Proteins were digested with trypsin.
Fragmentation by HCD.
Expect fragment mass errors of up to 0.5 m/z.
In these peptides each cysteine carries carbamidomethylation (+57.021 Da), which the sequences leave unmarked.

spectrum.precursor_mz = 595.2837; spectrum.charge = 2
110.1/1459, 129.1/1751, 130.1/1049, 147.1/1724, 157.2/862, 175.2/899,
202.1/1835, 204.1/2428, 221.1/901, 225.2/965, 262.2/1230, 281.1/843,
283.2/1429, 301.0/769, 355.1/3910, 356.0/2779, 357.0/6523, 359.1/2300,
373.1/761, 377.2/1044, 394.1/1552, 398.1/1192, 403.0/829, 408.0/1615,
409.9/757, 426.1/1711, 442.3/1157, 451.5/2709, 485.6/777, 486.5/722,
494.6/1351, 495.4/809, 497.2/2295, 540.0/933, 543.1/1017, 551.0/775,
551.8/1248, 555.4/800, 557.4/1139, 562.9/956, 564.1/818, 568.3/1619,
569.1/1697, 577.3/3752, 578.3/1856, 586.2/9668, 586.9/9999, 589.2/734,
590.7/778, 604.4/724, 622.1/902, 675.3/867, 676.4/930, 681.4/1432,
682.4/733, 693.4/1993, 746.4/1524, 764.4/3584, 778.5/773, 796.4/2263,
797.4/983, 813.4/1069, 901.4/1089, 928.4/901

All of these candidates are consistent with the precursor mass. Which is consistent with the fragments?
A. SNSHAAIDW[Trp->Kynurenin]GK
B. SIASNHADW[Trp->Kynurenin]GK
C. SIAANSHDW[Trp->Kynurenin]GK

Pick A, SNSHAAIDW[Trp->Kynurenin]GK. Matched fragment ions of the b and y series: 16 for A, 8 for B and 7 for C.

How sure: 90%
Matched peaks:
y1: 147.1
y2: 204.1
y3: 394.1
y6: 693.4
y7: 764.4
y8: 901.4
y10++: 551.8
b2: 202.1
b4: 426.1
b5: 497.2
b6: 568.3
b7: 681.4
b8: 796.4
y1-H2O: 129.1
y3-NH3: 377.2
y5-H2O: 604.4
y6-H2O: 675.3
y6-NH3: 676.4
y7-H2O: 746.4
b8-H2O: 778.5
a4: 398.1
prec-H2O++: 586.2
imm. H: 110.1
b7 13C: 682.4
b8 13C: 797.4